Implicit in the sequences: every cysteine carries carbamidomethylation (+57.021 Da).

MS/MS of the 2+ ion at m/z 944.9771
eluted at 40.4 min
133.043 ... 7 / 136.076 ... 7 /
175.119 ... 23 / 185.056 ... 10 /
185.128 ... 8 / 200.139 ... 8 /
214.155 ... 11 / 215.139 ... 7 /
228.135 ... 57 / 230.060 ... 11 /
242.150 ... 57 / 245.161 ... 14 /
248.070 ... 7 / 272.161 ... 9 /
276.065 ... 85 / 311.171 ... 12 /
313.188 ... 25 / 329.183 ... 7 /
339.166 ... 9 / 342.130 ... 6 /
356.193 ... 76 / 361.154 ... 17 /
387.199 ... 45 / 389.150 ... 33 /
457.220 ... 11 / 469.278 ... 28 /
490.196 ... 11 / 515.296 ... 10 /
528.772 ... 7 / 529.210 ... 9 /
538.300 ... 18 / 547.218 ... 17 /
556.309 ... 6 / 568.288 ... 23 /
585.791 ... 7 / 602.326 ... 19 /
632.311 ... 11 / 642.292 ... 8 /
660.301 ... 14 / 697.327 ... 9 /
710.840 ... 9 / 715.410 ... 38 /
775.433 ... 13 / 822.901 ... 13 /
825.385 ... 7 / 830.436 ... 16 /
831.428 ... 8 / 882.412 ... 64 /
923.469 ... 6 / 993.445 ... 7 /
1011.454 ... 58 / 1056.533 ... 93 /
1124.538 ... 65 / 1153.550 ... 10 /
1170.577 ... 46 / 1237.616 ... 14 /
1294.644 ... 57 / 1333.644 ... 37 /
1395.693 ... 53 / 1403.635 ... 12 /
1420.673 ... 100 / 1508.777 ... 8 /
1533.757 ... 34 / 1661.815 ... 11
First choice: [Carbamyl]-AIQISYNPEDLSKPDR
Est. probability: 85%
Also possible: none of these (15%)
Modifications: carbamylation on the N-terminus; Chemical formula: C81H129N23O29; Calculated monoisotopic mass: 1887.9327 Da; Explained intensity: 56%; Cleavages seen: 12 of 15; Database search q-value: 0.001
Assigned peaks:
133.043 ... 7 <none> / 136.076 ... 7 <immonium Y> /
175.119 ... 23 <y1> / 185.056 ... 10 <none> /
185.128 ... 8 <none> / 200.139 ... 8 <a2> /
214.155 ... 11 <int(IQ-CO)> / 215.139 ... 7 <none> /
228.135 ... 57 <b2> / 230.060 ... 11 <none> /
242.150 ... 57 <int(IQ)> / 245.161 ... 14 <none> /
248.070 ... 7 <none> / 272.161 ... 9 <none> /
276.065 ... 85 <none> / 311.171 ... 12 <int(QIS-H2O)> /
313.188 ... 25 <int(SKP)> / 329.183 ... 7 <int(QIS)> /
339.166 ... 9 <b3-NH3> / 342.130 ... 6 <int(PED)> /
356.193 ... 76 <b3> / 361.154 ... 17 <none> /
387.199 ... 45 <y3> / 389.150 ... 33 <none> /
457.220 ... 11 <none> / 469.278 ... 28 <b4> /
490.196 ... 11 <none> / 515.296 ... 10 <y4> /
528.772 ... 7 <y9(2+)> / 529.210 ... 9 <none> /
538.300 ... 18 <b5-H2O> / 547.218 ... 17 <none> /
556.309 ... 6 <b5> / 568.288 ... 23 <none> /
585.791 ... 7 <y10(2+)> / 602.326 ... 19 <y5> /
632.311 ... 11 <none> / 642.292 ... 8 <none> /
660.301 ... 14 <none> / 697.327 ... 9 <none> /
710.840 ... 9 <y12(2+)> / 715.410 ... 38 <y6> /
775.433 ... 13 <none> / 822.901 ... 13 <y14-NH3(2+)> /
825.385 ... 7 <none> / 830.436 ... 16 <y7> /
831.428 ... 8 <none> / 882.412 ... 64 <none> /
923.469 ... 6 <none> / 993.445 ... 7 <none> /
1011.454 ... 58 <none> / 1056.533 ... 93 <y9> /
1124.538 ... 65 <none> / 1153.550 ... 10 <y10-NH3> /
1170.577 ... 46 <y10> / 1237.616 ... 14 <none> /
1294.644 ... 57 <none> / 1333.644 ... 37 <y11> /
1395.693 ... 53 <none> / 1403.635 ... 12 <y12-NH3> /
1420.673 ... 100 <y12> / 1508.777 ... 8 <none> /
1533.757 ... 34 <y13> / 1661.815 ... 11 <y14>

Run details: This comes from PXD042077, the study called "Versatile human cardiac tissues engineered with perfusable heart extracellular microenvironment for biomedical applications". Organism: Sus scrofa domesticus. Recorded for this sample: material: decellularized heart extracellular matrix hydrogel. The peptides come from proteins digested with trypsin. Instrument and fragmentation method: Q Exactive HF, HCD.